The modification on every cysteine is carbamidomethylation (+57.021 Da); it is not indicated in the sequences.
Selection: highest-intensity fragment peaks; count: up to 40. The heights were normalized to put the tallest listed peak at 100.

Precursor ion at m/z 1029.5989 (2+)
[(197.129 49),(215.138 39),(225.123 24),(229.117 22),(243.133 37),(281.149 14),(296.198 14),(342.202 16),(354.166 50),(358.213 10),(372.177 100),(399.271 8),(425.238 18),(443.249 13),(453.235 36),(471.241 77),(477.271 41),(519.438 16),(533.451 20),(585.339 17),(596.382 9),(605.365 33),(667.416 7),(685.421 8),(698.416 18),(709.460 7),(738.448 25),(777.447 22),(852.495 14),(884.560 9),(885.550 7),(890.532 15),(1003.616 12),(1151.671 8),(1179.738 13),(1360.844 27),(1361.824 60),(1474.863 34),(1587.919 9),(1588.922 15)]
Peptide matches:
1) EIEVINPLFLLTAKPVVY (0.99)
Elemental formula: C100H160N20O26 | From protein: Obg-like ATPase 1 (SMACR_04940, A0A8S8ZFH1) | Precursor neutral mass: 2057.183 Da
Peak annotations: 372.177 b3; 471.241 b4; 354.166 b3-H2O; 197.129 internal PV; 477.271 y4; 215.138 a2; 243.133 b2; 453.235 b4-H2O; 1474.863 y13; 605.365 y5; 225.123 b2-H2O; 229.117 internal EV; 777.447 y7; 342.202 internal IEV; 890.532 y8; 296.198 internal PVV; 281.149 y2; 443.249 a4; 1003.616 y9; 358.213 internal PLF

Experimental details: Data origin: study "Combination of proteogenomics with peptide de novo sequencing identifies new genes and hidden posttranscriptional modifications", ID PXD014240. In terms of species, the sample is from Sordaria macrospora. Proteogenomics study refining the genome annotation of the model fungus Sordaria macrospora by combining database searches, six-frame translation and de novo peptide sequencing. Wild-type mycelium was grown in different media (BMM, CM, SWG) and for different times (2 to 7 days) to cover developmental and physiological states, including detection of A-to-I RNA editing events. Conditions of this sample: strain: R19027 (wild type); genotype: wild type; genome: PRJNA391581; material: mycelium; time: 7 days; medium: BMM liquid medium; method: trypsin digestion, pH 8. The proteins underwent trypsin digestion.